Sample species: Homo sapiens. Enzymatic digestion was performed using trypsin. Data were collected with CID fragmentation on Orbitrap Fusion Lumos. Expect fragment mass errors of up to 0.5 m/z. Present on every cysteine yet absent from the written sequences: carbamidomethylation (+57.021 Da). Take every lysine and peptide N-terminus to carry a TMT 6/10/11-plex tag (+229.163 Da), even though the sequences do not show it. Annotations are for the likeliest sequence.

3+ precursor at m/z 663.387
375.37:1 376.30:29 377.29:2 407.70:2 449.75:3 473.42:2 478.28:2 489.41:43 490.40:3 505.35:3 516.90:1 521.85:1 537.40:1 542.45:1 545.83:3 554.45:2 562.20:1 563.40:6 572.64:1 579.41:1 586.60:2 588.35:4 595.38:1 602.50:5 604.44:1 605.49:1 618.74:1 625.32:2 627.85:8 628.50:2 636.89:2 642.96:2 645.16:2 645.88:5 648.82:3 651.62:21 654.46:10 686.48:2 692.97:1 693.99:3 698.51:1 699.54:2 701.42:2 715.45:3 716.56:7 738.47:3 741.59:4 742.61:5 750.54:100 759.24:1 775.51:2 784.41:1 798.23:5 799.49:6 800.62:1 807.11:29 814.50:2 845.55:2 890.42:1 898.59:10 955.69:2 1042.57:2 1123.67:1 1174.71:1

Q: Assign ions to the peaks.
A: 376.30 y1 | 489.41 y2 | 602.50 y3 | 716.56 y4 | 845.55 y5 | 545.83 y8++ | 651.62 y10++ | 799.49 b5 | 898.59 b6 | 955.69 b7 | 478.28 b7++ | 693.99 b11++ | 750.54 b12++ | 807.11 b13++ | 814.50 y13-H2O++ | 554.45 b3-NH3 | 563.40 b9-H2O++ | 627.85 b10-H2O++ | 741.59 b12-H2O++ | 377.29 y1 isotope | 490.40 y2 isotope | 800.62 b5 isotope

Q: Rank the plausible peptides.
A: LNNDLVGSTENLLK 99%

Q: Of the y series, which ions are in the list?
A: y1, y2, y3, y4, y5, y8 and y10.